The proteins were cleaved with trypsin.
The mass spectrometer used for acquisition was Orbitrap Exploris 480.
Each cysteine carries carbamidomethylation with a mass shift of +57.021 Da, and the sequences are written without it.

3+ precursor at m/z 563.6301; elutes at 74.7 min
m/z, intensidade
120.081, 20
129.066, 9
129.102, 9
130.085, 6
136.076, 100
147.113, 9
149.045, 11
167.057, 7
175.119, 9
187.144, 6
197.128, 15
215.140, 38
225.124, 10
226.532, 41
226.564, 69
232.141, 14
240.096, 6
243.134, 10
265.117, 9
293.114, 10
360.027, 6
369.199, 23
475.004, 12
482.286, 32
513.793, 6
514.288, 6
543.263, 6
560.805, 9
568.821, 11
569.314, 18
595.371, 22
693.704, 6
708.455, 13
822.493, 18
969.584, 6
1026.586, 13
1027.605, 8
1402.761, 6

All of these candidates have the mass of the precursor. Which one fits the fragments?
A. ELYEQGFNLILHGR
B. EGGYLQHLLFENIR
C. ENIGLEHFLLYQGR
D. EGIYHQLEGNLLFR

It is A, ELYEQGFNLILHGR. Series b and y, matched ions: 10 for A, 1 for B, 2 for C and 1 for D.

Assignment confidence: 0.99
Marked peaks:
120.08 immonium F
136.08 immonium Y
175.12 y1
215.14 a2
225.12 b2-H2O
232.14 y2
243.13 b2
265.12 int(YE-CO)
293.11 int(YE)
369.20 y3
482.29 y4
513.79 y9++
569.31 y10-NH3++
595.37 y5
708.46 y6
822.49 y7
1026.59 y9